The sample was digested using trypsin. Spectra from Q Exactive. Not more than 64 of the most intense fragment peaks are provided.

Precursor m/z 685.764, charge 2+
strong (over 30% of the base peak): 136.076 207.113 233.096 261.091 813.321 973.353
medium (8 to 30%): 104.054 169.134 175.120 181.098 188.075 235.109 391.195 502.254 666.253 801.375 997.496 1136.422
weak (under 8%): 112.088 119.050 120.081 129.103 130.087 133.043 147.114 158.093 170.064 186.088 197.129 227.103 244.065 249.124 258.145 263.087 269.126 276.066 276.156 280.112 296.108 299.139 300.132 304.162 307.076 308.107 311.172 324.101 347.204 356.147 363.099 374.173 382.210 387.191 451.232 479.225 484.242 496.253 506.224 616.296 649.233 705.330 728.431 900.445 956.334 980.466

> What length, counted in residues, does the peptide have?
It has 10 residues.

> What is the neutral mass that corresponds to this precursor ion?
Evaluating 2 × (m/z − 1.00728) gives 1369.513 Da.

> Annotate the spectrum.
175.12 = y1+ | 304.16 = y2+ | 391.20 = y3+ | 506.22 = y4+ | 666.25 = y5+ | 813.32 = y6+ | 973.35 = y7+ | 1136.42 = y8+ | 235.11 = b2+ | 158.09 = y1-NH3+ | 374.17 = y3-NH3+ | 649.23 = y5-NH3+ | 956.33 = y7-NH3+ | 207.11 = a2+ | 276.07 = int(C(+57.02)D) | 280.11 = int(C(+57.02)F-CO) | 296.11 = int(YC(+57.02)-CO) | 308.11 = int(C(+57.02)F) | 324.10 = int(YC(+57.02)) | 363.10 = int(C(+57.02)DS) | 112.09 = imm(R-NH3) | 120.08 = imm(F) | 133.04 = imm(C(cam)) | 136.08 = imm(Y)

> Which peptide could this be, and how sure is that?
AYYC(+57.02)FC(+57.02)DSER
Est. probability: 99%
Probably mixed in: MEIPVNANPEEK (2+, m/z 685.84): 147.11 = y1+ | 261.09 = b2+ | 276.16 = y2+ | 502.25 = y4+ | 616.30 = y5+ | 801.38 = y7+ | 900.45 = y8+ | 997.50 = y9+